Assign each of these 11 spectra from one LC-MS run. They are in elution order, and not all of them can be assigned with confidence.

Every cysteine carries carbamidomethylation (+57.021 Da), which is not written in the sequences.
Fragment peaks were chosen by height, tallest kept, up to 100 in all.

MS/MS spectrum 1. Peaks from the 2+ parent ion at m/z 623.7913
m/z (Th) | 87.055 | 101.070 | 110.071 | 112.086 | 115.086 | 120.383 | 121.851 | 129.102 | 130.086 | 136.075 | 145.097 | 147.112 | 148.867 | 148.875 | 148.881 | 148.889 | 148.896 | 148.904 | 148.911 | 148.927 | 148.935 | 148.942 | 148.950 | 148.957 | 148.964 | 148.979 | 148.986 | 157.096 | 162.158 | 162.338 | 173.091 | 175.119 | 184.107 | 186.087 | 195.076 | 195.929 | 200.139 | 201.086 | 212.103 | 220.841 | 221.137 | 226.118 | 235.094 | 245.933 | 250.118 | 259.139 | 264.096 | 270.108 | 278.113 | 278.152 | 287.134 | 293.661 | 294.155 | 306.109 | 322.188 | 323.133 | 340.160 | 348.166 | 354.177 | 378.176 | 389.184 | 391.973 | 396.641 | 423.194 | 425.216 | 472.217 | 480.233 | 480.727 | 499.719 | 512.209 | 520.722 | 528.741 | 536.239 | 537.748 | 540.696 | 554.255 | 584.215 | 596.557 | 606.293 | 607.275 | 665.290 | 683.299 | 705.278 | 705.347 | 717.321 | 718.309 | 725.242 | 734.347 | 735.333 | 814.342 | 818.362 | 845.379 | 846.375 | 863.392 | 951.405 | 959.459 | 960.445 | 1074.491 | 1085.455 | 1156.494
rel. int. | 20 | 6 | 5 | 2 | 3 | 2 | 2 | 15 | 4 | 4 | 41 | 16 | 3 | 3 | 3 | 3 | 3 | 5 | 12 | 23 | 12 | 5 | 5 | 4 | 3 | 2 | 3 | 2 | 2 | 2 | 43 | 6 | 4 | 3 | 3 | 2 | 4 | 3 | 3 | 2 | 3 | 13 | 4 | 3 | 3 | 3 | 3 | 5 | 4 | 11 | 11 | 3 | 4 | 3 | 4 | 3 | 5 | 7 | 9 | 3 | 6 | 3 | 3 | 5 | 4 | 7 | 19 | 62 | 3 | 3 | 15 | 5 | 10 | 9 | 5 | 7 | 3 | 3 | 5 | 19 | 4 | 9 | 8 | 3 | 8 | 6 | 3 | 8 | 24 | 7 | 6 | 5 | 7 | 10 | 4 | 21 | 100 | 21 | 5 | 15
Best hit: TANPQQAEQ[Deamidated]MK
Certainty: 0.95
Other candidates: none found
Peak assignments: 960.445 y8, 480.727 y8^2+, 173.091 b2, 145.097 a2, 735.333 y6, 1074.491 y9, 87.055 imm N, 607.275 y5, 147.112 y1, 129.102 y1-18, 226.118 int(PQ), 278.152 y2, 287.134 b3, 863.392 y7, 536.239 y4, 537.748 y9^2+, 354.177 int(PQQ), 683.299 int(PQQAEQ[Deamidated]), 717.321 y6-18, 472.217 y8-17^2+, 554.255 int(PQQAE), 101.070 imm Q, 389.184 y3-18, 718.309 y6-17, 528.741 y9-18^2+, 845.379 y7-18, 423.194 y7-18^2+, 340.160 int(NPQ), 270.108 b3-17, 130.086 y1-17, 184.107 int(NP-28), 425.216 int(PQQA), 186.087 int(AN), 201.086 int(AE), 259.139 a3, 212.103 int(NP)

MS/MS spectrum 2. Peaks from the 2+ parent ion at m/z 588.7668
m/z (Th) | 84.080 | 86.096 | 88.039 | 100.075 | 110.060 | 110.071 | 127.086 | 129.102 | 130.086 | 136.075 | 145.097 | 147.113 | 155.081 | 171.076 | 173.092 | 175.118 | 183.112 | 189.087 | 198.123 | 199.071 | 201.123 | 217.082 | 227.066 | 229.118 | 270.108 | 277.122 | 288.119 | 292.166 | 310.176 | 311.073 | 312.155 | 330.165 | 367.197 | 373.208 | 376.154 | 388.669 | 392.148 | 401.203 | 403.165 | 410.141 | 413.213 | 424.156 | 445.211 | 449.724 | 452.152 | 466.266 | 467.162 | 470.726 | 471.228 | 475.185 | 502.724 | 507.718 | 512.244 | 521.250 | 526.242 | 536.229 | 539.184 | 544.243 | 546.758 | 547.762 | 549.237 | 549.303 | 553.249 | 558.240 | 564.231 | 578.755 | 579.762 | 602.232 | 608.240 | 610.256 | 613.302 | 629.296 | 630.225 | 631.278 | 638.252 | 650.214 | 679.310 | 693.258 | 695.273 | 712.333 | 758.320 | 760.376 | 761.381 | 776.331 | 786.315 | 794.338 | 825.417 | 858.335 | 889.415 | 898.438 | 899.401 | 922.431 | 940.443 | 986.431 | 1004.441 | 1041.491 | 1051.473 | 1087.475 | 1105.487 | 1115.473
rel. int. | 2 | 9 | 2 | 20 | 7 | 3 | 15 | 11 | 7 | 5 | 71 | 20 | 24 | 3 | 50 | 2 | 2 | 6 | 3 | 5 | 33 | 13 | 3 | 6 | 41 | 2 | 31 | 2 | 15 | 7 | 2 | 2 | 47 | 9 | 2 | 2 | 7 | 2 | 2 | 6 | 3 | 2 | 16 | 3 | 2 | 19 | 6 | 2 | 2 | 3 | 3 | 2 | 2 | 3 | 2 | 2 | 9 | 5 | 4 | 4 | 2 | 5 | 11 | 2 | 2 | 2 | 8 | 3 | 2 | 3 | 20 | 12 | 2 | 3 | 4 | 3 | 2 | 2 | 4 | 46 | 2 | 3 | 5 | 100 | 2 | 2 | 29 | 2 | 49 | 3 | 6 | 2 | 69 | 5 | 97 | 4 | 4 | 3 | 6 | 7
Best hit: ATDIM[Dioxidation]M[Oxidation]VGYK
Certainty: 0.90
Other candidates: none found
Peak assignments: 776.331 y6, 1004.441 y8, 145.097 a2, 940.443 y8-64, 173.092 b2, 889.415 y7, 367.197 y3, 712.333 y6-64, 270.108 b3-18, 201.123 int(DI-28), 288.119 b3, 825.417 y7-64, 155.081 b2-18, 147.113 y1, 613.302 y5, 466.266 y4, 445.211 y7^2+, 310.176 y2, 217.082 int(TD), 553.249 y9^2+, 129.102 y1-18, 86.096 imm L/I, 539.184 int(DIM[Dioxidation]M[Oxidation]), 373.208 a4, 579.762 parent-18^2+, 311.073 int(M[Dioxidation]M[Oxidation]), 392.148 int(DIM[Dioxidation]), 130.086 y1-17, 189.087 int(TD-28), 229.118 int(DI), 467.162 int(M[Dioxidation]M[Oxidation]VG), 410.141 int(M[Dioxidation]M[Oxidation]V), 1105.487 y9, 549.303 y5-64, 199.071 int(TD-18), 544.243 y9-18^2+, 136.075 imm Y, 986.431 y8-18, 1041.491 y9-64, 502.724 y8^2+, 1087.475 y9-18, 413.213 y7-64^2+, 521.250 y9-64^2+, 330.165 int(TDI), 312.155 int(TDI-18), 401.203 b4, 424.156 int(IM[Dioxidation]M[Oxidation]), 292.166 y2-18, 388.669 y6^2+, 88.039 imm D, 471.228 y8-64^2+ iso1, 470.726 y8-64^2+, 277.122 int(IM[Dioxidation]), 564.231 b5, 693.258 b6-18, 84.080 imm K-17

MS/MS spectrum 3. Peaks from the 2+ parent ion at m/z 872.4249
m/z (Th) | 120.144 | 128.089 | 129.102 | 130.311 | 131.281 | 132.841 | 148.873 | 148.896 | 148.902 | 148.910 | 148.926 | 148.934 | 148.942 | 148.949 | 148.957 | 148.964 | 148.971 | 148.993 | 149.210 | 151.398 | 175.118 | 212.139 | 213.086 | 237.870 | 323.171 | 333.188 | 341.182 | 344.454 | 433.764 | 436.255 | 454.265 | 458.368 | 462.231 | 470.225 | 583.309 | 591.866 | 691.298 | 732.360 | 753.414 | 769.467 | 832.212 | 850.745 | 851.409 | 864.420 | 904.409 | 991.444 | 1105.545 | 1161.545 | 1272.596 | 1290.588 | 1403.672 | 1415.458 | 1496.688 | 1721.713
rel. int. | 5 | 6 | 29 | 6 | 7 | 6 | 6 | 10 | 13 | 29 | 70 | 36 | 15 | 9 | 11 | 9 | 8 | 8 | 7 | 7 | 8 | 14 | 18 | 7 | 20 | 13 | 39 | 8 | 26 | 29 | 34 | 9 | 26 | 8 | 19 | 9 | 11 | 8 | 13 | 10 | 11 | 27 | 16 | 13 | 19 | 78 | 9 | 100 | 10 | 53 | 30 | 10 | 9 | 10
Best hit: [Delta:H(2)C(2)]-EGKLEGISNVNDETGR
Certainty: 0.85
Other candidates: none found
Peak assignments: 1161.545 y11, 991.444 y9, 1290.588 y12, 341.182 b3, 454.265 b4, 1403.672 y13, 436.255 b4-18, 462.231 y4, 323.171 b3-18, 583.309 b5, 904.409 y8, 213.086 b2, 753.414 b7, 333.188 y3, 691.298 y6, 175.118 y1

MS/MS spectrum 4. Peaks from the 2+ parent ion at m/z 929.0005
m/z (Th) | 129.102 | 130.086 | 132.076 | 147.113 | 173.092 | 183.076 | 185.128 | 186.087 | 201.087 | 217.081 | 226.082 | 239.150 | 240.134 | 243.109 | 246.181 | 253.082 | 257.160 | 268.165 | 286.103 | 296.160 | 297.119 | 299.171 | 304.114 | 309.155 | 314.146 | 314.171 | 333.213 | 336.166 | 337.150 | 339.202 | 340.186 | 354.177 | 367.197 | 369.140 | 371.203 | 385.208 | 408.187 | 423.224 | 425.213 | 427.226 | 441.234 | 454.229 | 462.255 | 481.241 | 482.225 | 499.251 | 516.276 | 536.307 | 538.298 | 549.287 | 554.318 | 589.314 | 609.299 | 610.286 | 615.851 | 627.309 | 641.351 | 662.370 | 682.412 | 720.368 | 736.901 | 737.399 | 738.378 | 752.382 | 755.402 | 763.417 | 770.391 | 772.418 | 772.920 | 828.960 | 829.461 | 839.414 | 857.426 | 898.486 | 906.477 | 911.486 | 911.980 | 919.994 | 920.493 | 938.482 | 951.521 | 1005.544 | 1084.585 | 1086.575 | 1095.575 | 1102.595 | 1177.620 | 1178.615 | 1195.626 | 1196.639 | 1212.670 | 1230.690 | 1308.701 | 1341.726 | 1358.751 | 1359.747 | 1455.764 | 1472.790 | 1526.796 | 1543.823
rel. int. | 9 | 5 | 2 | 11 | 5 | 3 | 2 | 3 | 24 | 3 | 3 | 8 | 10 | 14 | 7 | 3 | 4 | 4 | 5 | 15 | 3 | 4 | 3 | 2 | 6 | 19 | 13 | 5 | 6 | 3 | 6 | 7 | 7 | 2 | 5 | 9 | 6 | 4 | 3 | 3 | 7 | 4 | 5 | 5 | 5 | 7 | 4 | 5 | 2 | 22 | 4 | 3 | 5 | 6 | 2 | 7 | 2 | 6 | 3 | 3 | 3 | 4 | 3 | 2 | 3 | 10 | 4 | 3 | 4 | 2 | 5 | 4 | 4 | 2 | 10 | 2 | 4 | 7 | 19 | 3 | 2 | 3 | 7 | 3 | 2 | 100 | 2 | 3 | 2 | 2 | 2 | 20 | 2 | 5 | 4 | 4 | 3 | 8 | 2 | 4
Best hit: EALANQKPVE[Methyl]TISESVK
Certainty: 0.90
Other candidates: none found
Peak assignments: 1102.595 y10, 201.087 b2, 549.287 y5, 1230.690 y11, 314.171 b3, 920.493 parent-17^2+, 296.160 b3-18, 243.109 int(NQ), 333.213 y3, 147.113 y1, 763.417 y7, 906.477 y8, 129.102 y1-18, 385.208 b4, 1472.790 y13, 919.994 parent-18^2+, 367.197 b4-18, 627.309 b6, 1084.585 y10-18, 499.251 b5, 441.234 int(PVE[Methyl]T), 246.181 y2, 340.186 int(PVE[Methyl]), 662.370 y6, 314.146 int(ANQ), 610.286 b6-17, 371.203 int(NQK), 609.299 b6-18, 1341.726 y12-17, 462.255 y4, 482.225 b5-17, 130.086 y1-17, 286.103 int(SES-18), 173.092 a2, 829.461 y15^2+ iso1, 481.241 b5-18, 299.171 int(LAN), 1359.747 y12 iso1, 1543.823 y14, 257.160 int(QK), 772.920 y14^2+ iso1, 1358.751 y12, 554.318 int(PVE[Methyl]TI), 737.399 b7-18, 427.226 int(LANQ), 755.402 b7, 183.076 b2-18, 738.378 b7-17, 186.087 int(AN), 589.314 b11-18^2+, 1005.544 y9, 772.418 y14^2+, 1178.615 b11-18 iso1, 736.901 y13^2+, 304.114 int(SES), 217.081 int(SE), 1455.764 y13-17, 828.960 y15^2+, 1177.620 b11-18, 641.351 int(PVE[Methyl]TIS), 1526.796 y14-17, 1196.639 b11 iso1, 1195.626 b11, 1308.701 b12, 185.128 int(AL), 615.851 y11^2+, 951.521 b9

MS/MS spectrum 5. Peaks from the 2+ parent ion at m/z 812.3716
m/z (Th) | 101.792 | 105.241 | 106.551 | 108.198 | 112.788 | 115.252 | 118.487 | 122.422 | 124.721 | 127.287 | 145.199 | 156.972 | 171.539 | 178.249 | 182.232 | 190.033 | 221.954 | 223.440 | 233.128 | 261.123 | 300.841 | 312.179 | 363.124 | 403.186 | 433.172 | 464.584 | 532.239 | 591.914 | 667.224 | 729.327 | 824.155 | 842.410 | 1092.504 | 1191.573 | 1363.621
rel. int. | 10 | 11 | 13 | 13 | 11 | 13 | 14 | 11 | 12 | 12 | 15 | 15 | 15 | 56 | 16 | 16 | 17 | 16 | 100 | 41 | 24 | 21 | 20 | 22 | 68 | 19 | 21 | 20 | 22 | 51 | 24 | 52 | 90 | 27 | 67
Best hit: [Delta:H(2)C(2)]-AYGDVSYLSNSEHR
Certainty: 0.35
Other candidates: none found
Peak assignments: 233.128 a2, 1092.504 y9, 433.172 b4, 1363.621 y12, 842.410 y7, 729.327 y6, 261.123 b2, 1191.573 y10, 312.179 y2, 532.239 b5

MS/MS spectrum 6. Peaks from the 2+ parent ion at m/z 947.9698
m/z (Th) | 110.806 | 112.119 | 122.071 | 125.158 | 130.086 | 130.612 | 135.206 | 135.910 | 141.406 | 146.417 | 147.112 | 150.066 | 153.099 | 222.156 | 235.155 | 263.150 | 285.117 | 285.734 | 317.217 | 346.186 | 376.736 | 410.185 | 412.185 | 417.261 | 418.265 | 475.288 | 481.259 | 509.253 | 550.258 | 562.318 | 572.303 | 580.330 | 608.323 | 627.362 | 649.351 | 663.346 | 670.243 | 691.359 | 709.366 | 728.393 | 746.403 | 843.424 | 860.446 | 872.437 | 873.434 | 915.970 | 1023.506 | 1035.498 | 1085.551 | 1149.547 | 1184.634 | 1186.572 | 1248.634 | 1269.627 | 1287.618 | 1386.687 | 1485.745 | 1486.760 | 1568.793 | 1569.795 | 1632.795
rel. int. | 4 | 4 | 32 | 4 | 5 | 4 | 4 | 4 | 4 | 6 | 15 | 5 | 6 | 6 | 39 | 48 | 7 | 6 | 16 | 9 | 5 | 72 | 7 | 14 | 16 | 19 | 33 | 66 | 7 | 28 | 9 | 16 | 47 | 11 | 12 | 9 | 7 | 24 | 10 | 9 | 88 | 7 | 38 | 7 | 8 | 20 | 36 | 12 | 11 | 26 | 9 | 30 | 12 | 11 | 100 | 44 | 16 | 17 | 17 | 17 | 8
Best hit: [Formyl]-HIMVVTYYNPSSGTGIK
Certainty: 0.90
Other candidates: none found
Peak assignments: 1287.618 y12, 746.403 y8, 410.185 b3, 509.253 b4, 608.323 b5, 1386.687 y13, 860.446 y9, 1023.506 y10, 481.259 a4, 1186.572 y11, 562.318 y6, 1149.547 b9, 691.359 b6-18, 475.288 y5, 1486.760 y14 iso1, 418.265 y4, 317.217 y3, 580.330 a5, 1485.745 y14, 147.112 y1, 649.351 y7, 1035.498 b8, 709.366 b6, 728.393 y8-18, 873.434 b7 iso1, 872.437 b7, 843.424 y9-17, 130.086 y1-17

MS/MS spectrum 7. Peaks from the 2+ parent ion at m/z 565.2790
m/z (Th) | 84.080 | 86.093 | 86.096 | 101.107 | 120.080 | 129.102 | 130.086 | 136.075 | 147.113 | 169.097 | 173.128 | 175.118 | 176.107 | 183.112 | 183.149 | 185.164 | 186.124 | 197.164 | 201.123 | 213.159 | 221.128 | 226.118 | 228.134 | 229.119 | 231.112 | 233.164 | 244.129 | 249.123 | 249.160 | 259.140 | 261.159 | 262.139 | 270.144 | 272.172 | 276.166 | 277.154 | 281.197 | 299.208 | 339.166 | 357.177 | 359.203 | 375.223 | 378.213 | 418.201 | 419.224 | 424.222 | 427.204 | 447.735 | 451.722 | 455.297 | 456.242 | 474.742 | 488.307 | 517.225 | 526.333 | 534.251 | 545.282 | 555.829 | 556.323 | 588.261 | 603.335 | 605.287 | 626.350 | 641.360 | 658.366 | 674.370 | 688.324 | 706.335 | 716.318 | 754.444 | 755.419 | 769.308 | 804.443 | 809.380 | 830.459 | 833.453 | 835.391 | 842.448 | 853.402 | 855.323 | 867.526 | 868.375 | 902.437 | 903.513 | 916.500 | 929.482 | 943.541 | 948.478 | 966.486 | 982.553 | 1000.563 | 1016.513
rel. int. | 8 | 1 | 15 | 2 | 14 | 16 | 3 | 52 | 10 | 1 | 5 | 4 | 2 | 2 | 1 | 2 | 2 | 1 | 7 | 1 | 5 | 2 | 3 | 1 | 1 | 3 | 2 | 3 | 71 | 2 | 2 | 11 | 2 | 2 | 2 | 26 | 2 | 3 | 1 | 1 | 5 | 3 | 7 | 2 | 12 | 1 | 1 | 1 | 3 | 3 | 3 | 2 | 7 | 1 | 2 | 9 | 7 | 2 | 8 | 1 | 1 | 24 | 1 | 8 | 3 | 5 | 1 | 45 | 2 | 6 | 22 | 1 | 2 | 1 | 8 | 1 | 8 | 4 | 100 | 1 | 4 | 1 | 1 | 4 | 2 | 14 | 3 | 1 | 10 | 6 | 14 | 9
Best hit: YLFTADE[Methyl]TR
Certainty: 0.90
Other candidates: none found
Peak assignments: 853.402 y7, 249.160 a2, 136.075 imm Y, 706.335 y6, 277.154 b2, 605.287 y5, 86.096 imm L/I, 120.080 imm F, 419.224 y3, 966.486 y8, 534.251 y4, 835.391 y7-18, 221.128 int(FT-28), 175.118 y1, 233.164 int(LF-28), 249.123 int(FT), 474.742 y8-18^2+, 418.201 y7-18^2+, 261.159 int(LF), 259.140 b2-18, 276.166 y2, 688.324 y6-18, 948.478 y8-18, 427.204 y7^2+, 424.222 b3, 517.225 y4-17, 231.112 int(FT-18), 588.261 y5-17

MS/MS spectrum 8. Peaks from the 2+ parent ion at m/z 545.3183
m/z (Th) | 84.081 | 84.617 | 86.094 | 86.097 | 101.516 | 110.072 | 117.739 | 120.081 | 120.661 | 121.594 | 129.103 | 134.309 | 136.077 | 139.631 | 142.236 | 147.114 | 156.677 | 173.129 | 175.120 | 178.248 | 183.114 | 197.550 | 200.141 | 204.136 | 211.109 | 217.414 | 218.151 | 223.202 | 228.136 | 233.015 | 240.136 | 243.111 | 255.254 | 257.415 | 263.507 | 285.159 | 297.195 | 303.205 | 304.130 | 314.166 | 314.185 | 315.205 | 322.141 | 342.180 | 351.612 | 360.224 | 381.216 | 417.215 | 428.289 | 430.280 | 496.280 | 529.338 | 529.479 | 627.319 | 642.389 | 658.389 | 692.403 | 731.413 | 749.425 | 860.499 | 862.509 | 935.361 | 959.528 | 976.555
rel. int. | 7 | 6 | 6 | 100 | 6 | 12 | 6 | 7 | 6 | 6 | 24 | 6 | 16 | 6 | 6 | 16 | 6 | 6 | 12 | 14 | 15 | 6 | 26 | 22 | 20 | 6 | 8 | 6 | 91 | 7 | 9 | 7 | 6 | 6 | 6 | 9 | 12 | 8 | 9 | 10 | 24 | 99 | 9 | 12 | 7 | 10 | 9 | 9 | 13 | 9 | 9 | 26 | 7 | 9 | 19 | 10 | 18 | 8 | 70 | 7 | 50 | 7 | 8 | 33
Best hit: INLGYTLPAK
Certainty: 0.99
Other candidates: none found
Peak assignments: 86.097 imm L/I, 315.205 y3, 228.136 b2, 749.425 y7, 862.509 y8, 976.555 y9, 200.141 a2, 529.338 y5, 129.103 y1-18, 211.109 b2-17, 692.403 y6, 136.077 imm Y, 147.114 y1, 428.289 y4, 297.195 y3-18, 381.216 b4-17, 322.141 int(GYT), 285.159 int(NLG), 304.130 int(GYT-18), 731.413 y7-18, 959.528 y9-17, 218.151 y2, 84.081 imm K-17

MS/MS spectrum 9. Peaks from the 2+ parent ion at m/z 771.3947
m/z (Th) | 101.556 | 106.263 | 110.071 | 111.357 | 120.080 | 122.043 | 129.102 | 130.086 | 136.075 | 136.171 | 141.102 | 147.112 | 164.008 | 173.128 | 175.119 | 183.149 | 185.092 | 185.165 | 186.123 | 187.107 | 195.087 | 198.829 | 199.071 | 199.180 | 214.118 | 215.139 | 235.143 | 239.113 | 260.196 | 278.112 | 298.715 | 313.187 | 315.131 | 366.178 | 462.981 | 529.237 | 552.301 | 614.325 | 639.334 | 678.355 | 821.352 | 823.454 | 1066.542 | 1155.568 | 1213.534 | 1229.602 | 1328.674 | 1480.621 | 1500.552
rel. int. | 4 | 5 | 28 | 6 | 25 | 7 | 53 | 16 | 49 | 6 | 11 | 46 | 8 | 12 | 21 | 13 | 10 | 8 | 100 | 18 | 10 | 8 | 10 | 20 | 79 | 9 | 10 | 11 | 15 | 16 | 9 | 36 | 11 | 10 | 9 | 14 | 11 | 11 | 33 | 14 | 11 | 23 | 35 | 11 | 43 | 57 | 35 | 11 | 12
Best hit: NVVYNEAISYLEK
Certainty: 0.95
Other candidates: none found
Peak assignments: 186.123 a2, 214.118 b2, 1229.602 y10, 129.102 y1-18, 136.075 imm Y, 147.112 y1, 313.187 b3, 1066.542 y9, 1328.674 y11, 639.334 y5, 823.454 y7, 278.112 int(YN), 130.086 y1-17, 315.131 int(NEA), 552.301 y4

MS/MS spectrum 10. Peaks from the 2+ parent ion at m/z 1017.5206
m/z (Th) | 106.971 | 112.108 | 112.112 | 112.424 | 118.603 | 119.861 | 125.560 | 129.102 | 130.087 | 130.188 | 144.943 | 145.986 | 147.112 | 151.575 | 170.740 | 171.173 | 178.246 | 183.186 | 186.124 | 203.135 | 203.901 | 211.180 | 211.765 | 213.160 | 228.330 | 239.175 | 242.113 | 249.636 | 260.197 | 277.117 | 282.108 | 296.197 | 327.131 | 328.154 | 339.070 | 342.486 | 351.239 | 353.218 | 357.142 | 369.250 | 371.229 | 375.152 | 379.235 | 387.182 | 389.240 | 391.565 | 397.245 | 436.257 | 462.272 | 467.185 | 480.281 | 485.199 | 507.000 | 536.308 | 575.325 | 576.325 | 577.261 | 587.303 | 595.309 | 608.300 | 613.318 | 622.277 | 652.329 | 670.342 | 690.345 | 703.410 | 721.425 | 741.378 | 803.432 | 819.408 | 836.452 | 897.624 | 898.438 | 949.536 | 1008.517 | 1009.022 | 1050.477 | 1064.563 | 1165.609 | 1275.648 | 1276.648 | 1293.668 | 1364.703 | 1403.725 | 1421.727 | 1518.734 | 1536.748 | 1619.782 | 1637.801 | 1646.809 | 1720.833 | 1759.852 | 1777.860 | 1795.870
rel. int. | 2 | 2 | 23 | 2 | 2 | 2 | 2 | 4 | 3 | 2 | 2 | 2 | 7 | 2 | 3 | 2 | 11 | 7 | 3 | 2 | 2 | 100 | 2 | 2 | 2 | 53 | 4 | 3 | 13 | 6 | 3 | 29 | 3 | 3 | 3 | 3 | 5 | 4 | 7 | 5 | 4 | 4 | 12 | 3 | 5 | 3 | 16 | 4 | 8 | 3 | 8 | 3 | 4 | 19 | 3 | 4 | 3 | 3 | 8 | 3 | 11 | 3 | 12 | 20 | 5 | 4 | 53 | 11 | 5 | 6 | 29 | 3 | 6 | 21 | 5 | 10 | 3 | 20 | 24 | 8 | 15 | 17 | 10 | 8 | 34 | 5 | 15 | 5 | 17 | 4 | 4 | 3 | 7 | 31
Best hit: [Delta:H(2)C(2)]-VLGTTDGAQTDLDGKFELK
Certainty: 0.75
Other candidates: none found
Peak assignments: 211.180 a2, 721.425 y6, 239.175 b2, 1421.727 y13, 1795.870 y17, 836.452 y7, 296.197 b3, 1165.609 y10, 949.536 y8, 670.342 b7, 1064.563 y9, 536.308 y4, 1637.801 y15, 1293.668 y11, 397.245 b4, 1276.648 y11-17, 1536.748 y14, 260.197 y2, 379.235 b4-18, 652.329 b7-18, 741.378 b8, 613.318 b6, 1364.703 y12, 1009.022 parent-18^2+ iso1, 1403.725 y13-18, 480.281 b5-18, 1275.648 y11-18, 595.309 b6-18, 147.112 y1, 1777.860 y17-18, 819.408 y15^2+, 898.438 y17^2+, 277.117 int(FE), 1619.782 y15-18, 389.240 y3, 1518.734 y14-18, 369.250 a4, 1008.517 parent-18^2+, 1720.833 y16-18, 129.102 y1-18, 371.229 y3-18, 375.152 int(GTTD), 703.410 y6-18, 186.124 int(GK), 130.087 y1-17

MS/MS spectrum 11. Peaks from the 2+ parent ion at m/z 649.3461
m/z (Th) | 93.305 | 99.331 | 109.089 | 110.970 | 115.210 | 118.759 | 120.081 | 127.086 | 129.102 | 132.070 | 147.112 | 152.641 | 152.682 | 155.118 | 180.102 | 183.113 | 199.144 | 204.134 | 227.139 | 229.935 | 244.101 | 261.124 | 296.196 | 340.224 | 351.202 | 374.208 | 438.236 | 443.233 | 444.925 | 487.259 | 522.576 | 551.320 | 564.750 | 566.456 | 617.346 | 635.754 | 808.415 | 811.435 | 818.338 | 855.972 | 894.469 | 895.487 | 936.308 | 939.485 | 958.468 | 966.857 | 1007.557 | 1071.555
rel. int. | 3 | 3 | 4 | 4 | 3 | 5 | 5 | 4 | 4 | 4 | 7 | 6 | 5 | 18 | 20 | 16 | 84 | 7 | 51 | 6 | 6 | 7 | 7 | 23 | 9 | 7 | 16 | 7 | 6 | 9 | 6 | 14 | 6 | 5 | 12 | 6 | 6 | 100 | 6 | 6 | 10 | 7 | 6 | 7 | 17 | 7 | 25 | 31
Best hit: [Delta:H(2)C(2)]-TVLM[Oxidation]PYISFGK
Certainty: 0.85
Other candidates: none found
Peak assignments: 811.435 y7, 199.144 a2, 227.139 b2, 1071.555 y9, 1007.557 y9-64, 340.224 b3, 958.468 y8, 438.236 y4, 551.320 y5, 617.346 parent-64^2+, 894.469 y8-64, 351.202 y3, 487.259 b4, 374.208 int(PYI), 204.134 y2, 261.124 int(PY), 147.112 y1, 120.081 imm F, 129.102 y1-18

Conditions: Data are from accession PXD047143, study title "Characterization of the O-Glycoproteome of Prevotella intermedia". Taxonomy: Prevotella intermedia ATCC 25611 = DSM 20706. Proteins were digested with trypsin. Acquisition instrument: Orbitrap Fusion Lumos.